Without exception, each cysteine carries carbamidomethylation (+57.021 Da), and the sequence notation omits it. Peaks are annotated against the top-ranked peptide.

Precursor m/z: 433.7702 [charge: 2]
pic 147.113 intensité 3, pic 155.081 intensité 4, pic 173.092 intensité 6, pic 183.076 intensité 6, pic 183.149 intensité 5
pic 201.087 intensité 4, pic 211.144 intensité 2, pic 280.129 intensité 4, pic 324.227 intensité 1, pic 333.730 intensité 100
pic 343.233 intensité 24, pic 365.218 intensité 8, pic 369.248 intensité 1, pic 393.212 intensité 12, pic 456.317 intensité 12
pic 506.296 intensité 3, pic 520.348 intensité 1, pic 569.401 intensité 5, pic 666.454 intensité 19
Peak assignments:
ion	m/z
y1 +K	147.11
y3 +PV	343.23
y4 +L	456.32
y5 +I	569.40
y6 +P	666.45
y6 2+	333.73
y7 2+ +A	369.25
b2 +EA	201.09
b2-H2O	183.08
b3-H2O	280.13
b4-H2O	393.21
b5-H2O	506.30
a2	173.09
internal PI-CO	183.15
internal PI	211.14
internal PIL	324.23
internal PILPV	520.35
Potential peptides:
1. EAPILPVK	near certain
Modified residues: none
Molecular formula: C41H71N9O11
Calculated monoisotopic mass: 865.5273 Da
Matched intensity: 95%
Backbone bonds with an ion: 6 of 7
Precursor neutral mass: 865.526 Da
Order taken from the database: P6-V7

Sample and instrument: Experimental condition: run type: standard. These are HCD spectra. Source: synthetic peptides.